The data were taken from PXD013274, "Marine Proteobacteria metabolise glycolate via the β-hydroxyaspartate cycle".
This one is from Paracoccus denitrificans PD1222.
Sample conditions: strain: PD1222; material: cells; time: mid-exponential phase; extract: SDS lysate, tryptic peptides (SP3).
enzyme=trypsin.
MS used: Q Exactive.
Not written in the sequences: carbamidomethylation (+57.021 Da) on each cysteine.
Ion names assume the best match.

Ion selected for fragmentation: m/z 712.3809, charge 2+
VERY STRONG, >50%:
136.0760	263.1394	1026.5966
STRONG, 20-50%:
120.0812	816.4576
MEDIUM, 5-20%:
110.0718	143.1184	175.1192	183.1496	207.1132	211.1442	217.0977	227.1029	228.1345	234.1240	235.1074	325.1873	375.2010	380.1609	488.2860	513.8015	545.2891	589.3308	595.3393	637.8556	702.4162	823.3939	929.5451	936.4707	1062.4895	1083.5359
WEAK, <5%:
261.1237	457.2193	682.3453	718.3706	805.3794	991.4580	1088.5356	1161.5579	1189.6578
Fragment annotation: 136.0760 (Imm-Y); 1026.5966 (y9); 120.0812 (Imm-F); 816.4576 (y7); 183.1496 (int(PL-CO)); 589.3308 (y5); 513.8015 (y9++); 175.1192 (y1); 228.1345 (int(LN)); 929.5451 (y8); 211.1442 (int(PL)); 702.4162 (y6); 235.1074 (b2); 325.1873 (int(PLN)); 207.1132 (a2); 217.0977 (b2-H2O); 380.1609 (b3-H2O); 488.2860 (y4); 375.2010 (y3); 595.3393 (y10++); 1189.6578 (y10); 261.1237 (int(YP))
Candidate: FSYPLNLTLAER - confident
Modified residues: none | Formula: C66H102N16O19 | Calculated mass: 1422.7507 Da | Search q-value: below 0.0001 | Protein match: 2-octaprenyl-3-methyl-6-methoxy-1,4-benzoquinol hydroxylase / 2-octaprenyl-6-methoxyphenol hydroxylase (Pden_2670, A1B5G3) | Protein positions: 280-291 | Organism: Paracoccus denitrificans